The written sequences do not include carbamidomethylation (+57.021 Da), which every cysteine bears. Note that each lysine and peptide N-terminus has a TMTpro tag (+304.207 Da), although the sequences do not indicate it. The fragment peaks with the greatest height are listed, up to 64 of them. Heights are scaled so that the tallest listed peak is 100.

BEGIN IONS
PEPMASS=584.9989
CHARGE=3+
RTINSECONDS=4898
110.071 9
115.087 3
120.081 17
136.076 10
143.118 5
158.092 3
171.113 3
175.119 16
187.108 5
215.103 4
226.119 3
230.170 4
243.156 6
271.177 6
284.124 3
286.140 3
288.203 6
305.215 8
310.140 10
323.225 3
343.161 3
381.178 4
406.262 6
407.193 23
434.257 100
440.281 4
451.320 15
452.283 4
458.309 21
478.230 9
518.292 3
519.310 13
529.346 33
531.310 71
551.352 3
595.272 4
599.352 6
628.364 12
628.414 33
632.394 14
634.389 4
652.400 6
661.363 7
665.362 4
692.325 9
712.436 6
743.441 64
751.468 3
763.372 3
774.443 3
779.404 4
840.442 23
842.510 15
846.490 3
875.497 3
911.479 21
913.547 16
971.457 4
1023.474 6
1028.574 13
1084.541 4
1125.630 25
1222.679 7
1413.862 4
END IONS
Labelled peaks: 143.118 [int AV-CO], 158.092 [y1-NH3], 171.113 [int AV], 175.119 [y1], 187.108 [int VD-CO], 215.103 [int VD], 271.177 [y2-NH3], 284.124 [int PDA], 286.140 [int DAV], 288.203 [y2], 305.215 [cleaved tag], 310.140 [int PPD], 343.161 [int DVAG], 381.178 [int PPDA], 406.262 [a1], 407.193 [int PPPD], 434.257 [b1], 458.309 [y4], 478.230 [int PPPDA], 529.346 [y5], 531.310 [b2], 595.272 [int PPDAVD], 628.364 [b3], 628.414 [y6], 743.441 [y7], 840.442 [b5], 842.510 [y8], 911.479 [b6], 913.547 [y9], 1028.574 [y10], 1125.630 [y11], 1222.679 [y12]
Top candidate: EPPPDAVDVAGLLR
Estimated probability: 0.99
PTMs: only the fixed ones; Chemical formula: C72[13C]7H130N18[15N]2O24; Monoisotopic mass: 1751.9742 Da; Mass error: +0.4 ppm; Backbone bonds with an ion: 12 of 13; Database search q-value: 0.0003; Protein match: Malonyl-CoA-acyl carrier protein transacylase (Mcat, D3ZPF2); Residues: 25-38

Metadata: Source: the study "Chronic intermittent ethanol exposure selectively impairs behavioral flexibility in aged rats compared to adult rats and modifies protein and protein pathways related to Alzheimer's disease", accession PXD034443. The sample was prepared from Rattus norvegicus. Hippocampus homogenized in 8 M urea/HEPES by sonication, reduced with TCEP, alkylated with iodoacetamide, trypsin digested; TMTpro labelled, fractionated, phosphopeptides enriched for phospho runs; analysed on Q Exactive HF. The sample: material: hippocampus; time: young adult (8 weeks old at start); tmt mix: ethanol gavage and water gavage rats; fraction: 18. The digestion used trypsin. Source instrument: Q Exactive HF.